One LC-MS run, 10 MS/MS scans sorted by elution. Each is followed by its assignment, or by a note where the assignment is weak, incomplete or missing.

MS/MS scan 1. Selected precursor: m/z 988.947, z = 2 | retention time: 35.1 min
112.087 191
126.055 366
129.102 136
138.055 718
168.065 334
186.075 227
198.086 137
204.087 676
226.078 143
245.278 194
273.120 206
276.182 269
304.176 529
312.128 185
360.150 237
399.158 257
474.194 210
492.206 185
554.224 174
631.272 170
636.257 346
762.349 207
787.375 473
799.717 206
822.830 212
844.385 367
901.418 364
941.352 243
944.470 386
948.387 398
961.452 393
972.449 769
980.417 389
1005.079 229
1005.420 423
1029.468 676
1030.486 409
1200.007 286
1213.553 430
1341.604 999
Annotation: Imm-R-NH3 at 112.09 | a_2 at 276.18 | b_2 at 304.18 | y_5-H2O at 360.15 | y_7-H2O at 474.19 | y_7 at 492.21 | y_9 at 636.26 | b_7 at 787.38 | b_8 at 844.39 | b_9 at 901.42 | y_12 at 948.39 | b_10 at 972.45 | parent-NH3++ at 980.42 | y_13 at 1005.42 | b_11 at 1029.47 | b_13 at 1213.55 | b_14 at 1341.60
Candidate sequences:
  RFPSGNQGGAGPSQGSGGGTGGS: 0.90
Calculated monoisotopic mass: 1975.8732 Da
Explained intensity: 53%
Protein's organism: Mus musculus
Order not shown by the fragments: R1-F2, P3-Q7, P12-S13, G15-S16, G17-S23

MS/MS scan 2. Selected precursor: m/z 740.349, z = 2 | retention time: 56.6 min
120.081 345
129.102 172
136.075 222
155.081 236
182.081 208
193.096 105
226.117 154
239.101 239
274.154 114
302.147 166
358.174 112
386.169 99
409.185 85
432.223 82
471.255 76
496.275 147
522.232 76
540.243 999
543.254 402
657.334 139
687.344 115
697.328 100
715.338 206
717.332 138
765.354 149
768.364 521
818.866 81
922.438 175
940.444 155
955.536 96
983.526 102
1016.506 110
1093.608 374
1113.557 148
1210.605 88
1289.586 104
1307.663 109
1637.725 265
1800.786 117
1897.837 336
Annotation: Imm-F at 120.08 | Imm-Y at 136.08 | b_2-H2O at 155.08 | y_1 at 182.08 | int. QP at 226.12 | y_2 at 239.10 | int. PGF at 302.15 | int. PPY at 358.17 | y_3 at 386.17 | y_5 at 540.24 | int. PPYGQ at 543.25 | a_7 at 687.34 | b_7-H2O at 697.33 | b_7 at 715.34 | y_7 at 765.35 | b_9-H2O at 922.44 | b_9 at 940.44
Candidate sequences:
  TAPPYGQPQPGFGY: 0.90
Calculated monoisotopic mass: 1478.6830 Da
Explained intensity: 53%
Order not shown by the fragments: T1-Q7, P8-Q9, P10-G11

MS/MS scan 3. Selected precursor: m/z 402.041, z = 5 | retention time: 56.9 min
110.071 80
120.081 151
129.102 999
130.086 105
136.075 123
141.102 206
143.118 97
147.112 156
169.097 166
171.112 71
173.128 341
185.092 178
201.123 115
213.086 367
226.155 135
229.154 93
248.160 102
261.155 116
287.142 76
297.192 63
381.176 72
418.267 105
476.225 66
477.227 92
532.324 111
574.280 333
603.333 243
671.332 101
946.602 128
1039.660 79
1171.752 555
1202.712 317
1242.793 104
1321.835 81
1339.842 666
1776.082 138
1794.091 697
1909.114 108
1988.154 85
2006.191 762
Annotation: y_1-H2O at 129.10 | y_1-NH3 at 130.09 | int. PA-CO at 141.10 | int. AV-CO at 143.12 | y_1 at 147.11 | int. PA at 169.10 | int. AV at 171.11 | a_2 at 185.09 | y_4-NH3++ at 201.12 | b_2 at 213.09 | int. PK at 226.16 | y_2 at 248.16 | int. PAK at 297.19 | b_4 at 381.18 | y_4 at 418.27 | y_9 at 946.60 | y_11 at 1171.75 | y_12 at 1242.79 | y_13-H2O at 1321.84 | y_13 at 1339.84 | y_18-H2O at 1776.08 | y_18 at 1794.09 | y_19 at 1909.11
Candidate sequences:
  PDPAKSAPAPKKGSKKAVTK: 0.99
Calculated monoisotopic mass: 2005.1684 Da
Explained intensity: 63%
Order not shown by the fragments: P3-A4, K5-A7, P10-K11, K12-K16, A17-V18

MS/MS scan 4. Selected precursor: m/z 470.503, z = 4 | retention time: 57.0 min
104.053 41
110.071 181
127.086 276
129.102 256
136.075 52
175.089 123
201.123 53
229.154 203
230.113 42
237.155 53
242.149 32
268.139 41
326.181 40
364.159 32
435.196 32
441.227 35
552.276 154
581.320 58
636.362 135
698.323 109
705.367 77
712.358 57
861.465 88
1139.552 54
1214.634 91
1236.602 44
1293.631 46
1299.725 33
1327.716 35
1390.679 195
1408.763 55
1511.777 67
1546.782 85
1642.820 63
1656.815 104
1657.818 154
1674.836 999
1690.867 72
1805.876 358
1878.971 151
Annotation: Imm-H at 110.07 | b_2 at 230.11 | y_3 at 326.18 | y_5 at 552.28 | b_11 at 1214.63 | a_12 at 1299.73 | b_12 at 1327.72 | b_15 at 1690.87
Candidate sequences:
  TQKKAEVEGKDLPEHAV: 0.90
Calculated monoisotopic mass: 1877.9847 Da
Explained intensity: 14%
Protein's organism: Mus musculus
Order not shown by the fragments: T1-Q2, K3-D11, P13-E14, A16-V17

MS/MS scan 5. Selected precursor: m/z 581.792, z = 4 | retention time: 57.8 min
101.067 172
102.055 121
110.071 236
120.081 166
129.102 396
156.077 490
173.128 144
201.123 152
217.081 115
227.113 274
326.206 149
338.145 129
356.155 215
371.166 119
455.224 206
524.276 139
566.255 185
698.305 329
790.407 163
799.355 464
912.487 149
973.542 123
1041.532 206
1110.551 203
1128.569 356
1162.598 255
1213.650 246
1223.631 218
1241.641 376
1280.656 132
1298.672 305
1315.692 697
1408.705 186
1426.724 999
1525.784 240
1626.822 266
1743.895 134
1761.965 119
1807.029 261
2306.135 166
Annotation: Imm-E at 102.06 | Imm-H at 110.07 | y_1 at 156.08 | int. SL-CO at 173.13 | int. SL at 201.12 | int. ES at 217.08 | y_2 at 227.11 | y_3-H2O at 338.15 | y_3 at 356.16 | y_4 at 455.22 | y_5-NH3 at 566.26 | y_6 at 698.31 | y_7 at 799.36 | b_7 at 912.49 | b_8 at 1041.53 | b_9-H2O at 1110.55 | b_9 at 1128.57 | a_10 at 1213.65 | b_10-H2O at 1223.63 | b_10 at 1241.64 | b_11-H2O at 1280.66 | b_11 at 1298.67 | b_12-H2O at 1408.71 | b_12 at 1426.72 | b_13 at 1525.78 | b_14 at 1626.82
Candidate sequences:
  LRQKQEEESLGQVTDQVEAH: 0.99
Calculated monoisotopic mass: 2323.1404 Da
Explained intensity: 69%
Protein's organism: Mus musculus
Order not shown by the fragments: L1-E7, D15-Q16

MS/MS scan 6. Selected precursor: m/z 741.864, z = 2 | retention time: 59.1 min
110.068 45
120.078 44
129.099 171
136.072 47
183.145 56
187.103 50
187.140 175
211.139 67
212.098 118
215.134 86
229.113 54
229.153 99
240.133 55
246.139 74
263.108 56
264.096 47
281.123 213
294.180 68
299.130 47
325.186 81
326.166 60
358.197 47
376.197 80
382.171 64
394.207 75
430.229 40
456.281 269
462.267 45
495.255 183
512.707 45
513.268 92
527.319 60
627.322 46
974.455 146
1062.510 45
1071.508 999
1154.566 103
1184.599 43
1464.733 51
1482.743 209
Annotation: b_3-H2O at 281.12 | b_3 at 299.13 | b_4-H2O at 394.21 | y_11-H2O++ at 627.32 | y_8 at 974.46 | y_9 at 1071.51 | y_10 at 1184.60
Candidate sequences:
  NPSLPPFERPEAE: 0.90
Calculated monoisotopic mass: 1481.7151 Da
Explained intensity: 36%
Protein's organism: Mus musculus
Order not shown by the fragments: N1-S3, P6-E13

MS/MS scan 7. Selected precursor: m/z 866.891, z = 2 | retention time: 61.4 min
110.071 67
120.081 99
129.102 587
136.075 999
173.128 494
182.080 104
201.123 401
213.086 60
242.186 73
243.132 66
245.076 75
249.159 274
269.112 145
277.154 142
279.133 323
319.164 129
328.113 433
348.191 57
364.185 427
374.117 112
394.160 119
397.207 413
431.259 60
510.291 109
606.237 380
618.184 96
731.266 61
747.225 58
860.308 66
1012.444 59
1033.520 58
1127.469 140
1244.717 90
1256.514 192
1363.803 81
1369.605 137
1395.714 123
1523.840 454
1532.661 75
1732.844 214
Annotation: Imm-Y at 136.08 | a_2 at 173.13 | y_1 at 182.08 | b_2 at 201.12 | int. IK at 242.19 | int. LE at 243.13 | int. ED at 245.08 | int. LY-CO at 249.16 | y_2 at 269.11 | int. LY at 277.15 | b_3 at 364.19 | int. EDE at 374.12 | y_3 at 397.21 | y_4 at 510.29 | y_8 at 1012.44 | y_9 at 1127.47 | y_10 at 1256.51 | y_11 at 1369.61 | y_12 at 1532.66
Candidate sequences:
  SLYLEDEDEEIKSY: 0.99
Calculated monoisotopic mass: 1731.7727 Da
Explained intensity: 55%
Protein's organism: Mus musculus
Order not shown by the fragments: S1-L2, E7-E10

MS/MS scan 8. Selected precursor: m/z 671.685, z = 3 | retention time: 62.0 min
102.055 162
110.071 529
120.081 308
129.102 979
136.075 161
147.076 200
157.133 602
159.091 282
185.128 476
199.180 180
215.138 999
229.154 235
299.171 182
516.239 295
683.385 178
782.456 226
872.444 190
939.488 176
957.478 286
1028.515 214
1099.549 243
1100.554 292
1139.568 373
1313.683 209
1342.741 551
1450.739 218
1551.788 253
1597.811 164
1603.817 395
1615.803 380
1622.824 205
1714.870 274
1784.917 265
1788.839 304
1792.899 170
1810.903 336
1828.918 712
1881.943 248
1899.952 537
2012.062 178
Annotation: Imm-E at 102.06 | Imm-H at 110.07 | Imm-F at 120.08 | a_2 at 157.13 | b_2 at 185.13 | int. TL at 215.14 | b_3 at 299.17 | y_5 at 516.24 | b_6 at 683.39 | b_7 at 782.46 | y_9 at 872.44 | y_15 at 1615.80 | y_16 at 1714.87 | y_17-H2O at 1810.90 | y_17 at 1828.92 | y_18-H2O at 1881.94 | y_18 at 1899.95
Candidate sequences:
  IANVERVPFDAATLHTSTA: 0.90
Calculated monoisotopic mass: 2012.0327 Da
Explained intensity: 50%
Order not shown by the fragments: E5-R6, P8-D10, A11-L14, H15-A19

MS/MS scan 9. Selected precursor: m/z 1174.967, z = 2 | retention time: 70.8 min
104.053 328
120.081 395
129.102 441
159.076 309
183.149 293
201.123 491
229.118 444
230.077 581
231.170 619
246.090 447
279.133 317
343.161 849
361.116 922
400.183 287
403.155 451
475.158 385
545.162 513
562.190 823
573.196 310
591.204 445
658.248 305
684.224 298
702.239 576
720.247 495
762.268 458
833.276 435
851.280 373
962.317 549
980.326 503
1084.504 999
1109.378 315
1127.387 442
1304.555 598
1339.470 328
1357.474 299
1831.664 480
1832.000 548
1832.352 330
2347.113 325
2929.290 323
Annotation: Imm-M at 104.05 | Imm-F at 120.08 | b_2 at 159.08 | y_2 at 231.17 | int. NDL at 343.16 | int. MND at 361.12 | int. NMND at 475.16 | b_6-H2O at 573.20 | b_6 at 591.20 | b_7-H2O at 702.24 | b_7 at 720.25 | b_8-H2O at 833.28 | b_8 at 851.28 | b_9-H2O at 962.32 | b_9 at 980.33 | b_10-H2O at 1109.38 | b_10 at 1127.39 | b_12-H2O at 1339.47 | b_12 at 1357.47
Candidate sequences:
  TGEGMDEMEFTEAESNMNDLV: 0.90
Calculated monoisotopic mass: 2347.9130 Da
Explained intensity: 48%
Order not shown by the fragments: T1-G2, E3-D6, T11-E12, A13-D19, L20-V21

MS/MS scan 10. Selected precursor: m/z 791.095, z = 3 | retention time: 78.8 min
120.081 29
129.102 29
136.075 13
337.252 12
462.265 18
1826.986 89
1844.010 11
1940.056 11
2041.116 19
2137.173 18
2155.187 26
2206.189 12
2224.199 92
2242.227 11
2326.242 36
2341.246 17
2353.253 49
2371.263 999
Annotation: Imm-F at 120.08 | Imm-Y at 136.08 | y_15-NH3 at 1826.99 | y_15 at 1844.01 | y_16-NH3 at 1940.06 | y_17-NH3 at 2041.12 | y_18-H2O at 2137.17 | y_18 at 2155.19 | b_19 at 2206.19 | y_19-H2O at 2224.20 | y_19 at 2242.23 | parent at 2371.26
Candidate sequences:
  (+42.01)-SSPTIPSRLYSLLFRRTSTF: 0.60

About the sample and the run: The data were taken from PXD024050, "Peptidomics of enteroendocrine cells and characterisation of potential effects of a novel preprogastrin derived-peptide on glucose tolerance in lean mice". The analysed material came from Mus musculus. Was there a digestion step? No, the peptides were measured without protease treatment. MS/MS acquired on Q Exactive.